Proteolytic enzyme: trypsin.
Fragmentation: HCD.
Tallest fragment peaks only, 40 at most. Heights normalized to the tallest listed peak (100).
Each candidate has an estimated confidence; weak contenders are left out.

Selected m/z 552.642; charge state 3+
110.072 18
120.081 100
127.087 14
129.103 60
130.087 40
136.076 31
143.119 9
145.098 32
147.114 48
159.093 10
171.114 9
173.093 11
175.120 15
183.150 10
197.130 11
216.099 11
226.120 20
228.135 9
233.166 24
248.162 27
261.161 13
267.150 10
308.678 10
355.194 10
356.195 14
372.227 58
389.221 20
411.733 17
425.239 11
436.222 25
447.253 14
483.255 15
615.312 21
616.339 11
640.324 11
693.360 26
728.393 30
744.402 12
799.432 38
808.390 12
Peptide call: LFQLNQLALNEPQK (firm)
Theoretical neutral mass: 1654.9043 Da
Intensity explained: 61%
What each peak is:
110.072 18 unknown
120.081 100 imm F
127.087 14 unknown
129.103 60 y1-H2O
130.087 40 y1-NH3
136.076 31 unknown
143.119 9 unknown
145.098 32 unknown
147.114 48 y1
159.093 10 unknown
171.114 9 unknown
173.093 11 unknown
175.120 15 unknown
183.150 10 unknown
197.130 11 unknown
216.099 11 unknown
226.120 20 int PQ
228.135 9 int LN
233.166 24 a2
248.162 27 unknown
261.161 13 b2
267.150 10 unknown
308.678 10 unknown
355.194 10 y3-NH3
356.195 14 int QLN
372.227 58 y3
389.221 20 b3
411.733 17 unknown
425.239 11 unknown
436.222 25 unknown
447.253 14 unknown
483.255 15 y4-H2O
615.312 21 y5
616.339 11 b5
640.324 11 unknown
693.360 26 unknown
728.393 30 y6
744.402 12 b6
799.432 38 y7
808.390 12 unknown